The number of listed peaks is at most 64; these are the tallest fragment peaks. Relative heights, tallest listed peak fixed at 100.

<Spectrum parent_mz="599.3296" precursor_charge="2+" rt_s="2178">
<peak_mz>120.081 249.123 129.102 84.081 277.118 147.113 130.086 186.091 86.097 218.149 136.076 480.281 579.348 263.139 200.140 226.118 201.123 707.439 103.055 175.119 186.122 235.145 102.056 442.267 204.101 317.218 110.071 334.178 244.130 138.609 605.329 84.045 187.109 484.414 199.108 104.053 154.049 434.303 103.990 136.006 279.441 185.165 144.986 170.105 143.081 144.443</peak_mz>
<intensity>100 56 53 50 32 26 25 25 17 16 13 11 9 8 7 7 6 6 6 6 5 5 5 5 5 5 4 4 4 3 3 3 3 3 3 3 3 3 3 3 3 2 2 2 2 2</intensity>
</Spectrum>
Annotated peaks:
84.045 → Imm-E-H2O
84.081 → Imm-K-NH3
102.056 → Imm-E
120.081 → Imm-F
129.102 → y1-H2O
130.086 → y1-NH3
136.076 → Imm-Y
147.113 → y1
200.140 → y2-H2O
201.123 → y2-NH3
218.149 → y2
235.145 → VY-CO internal
244.130 → DK internal
249.123 → a2
263.139 → VY internal
277.118 → b2
317.218 → y3
334.178 → YVA internal
442.267 → VDKV internal
480.281 → y4
579.348 → y5
707.439 → y6
Peptide matches:
1. FEVDKVYVAK | 0.99
PTMs: none
Mass error: +0.4 ppm
Intensity explained: 79%
Backbone bonds with an ion: 7 of 9
Protein: Pseudouridine synthase (rluB, A0A0B6AHG8)
Protein positions: 126-135
Protein's organism: Priestia megaterium
Precursor neutral mass: 1196.645 Da
Residues whose order the peaks leave open: F1-E2, V3-D4

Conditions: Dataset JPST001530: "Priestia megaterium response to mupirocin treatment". Sample source (organism): Priestia megaterium NBRC 15308 = ATCC 14581. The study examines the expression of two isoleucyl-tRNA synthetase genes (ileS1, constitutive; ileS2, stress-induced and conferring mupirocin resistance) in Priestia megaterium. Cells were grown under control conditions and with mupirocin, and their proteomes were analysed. The sample: strain: NBRC 15308 (ATCC 14581). enzyme=trypsin. Instrument used: Q Exactive.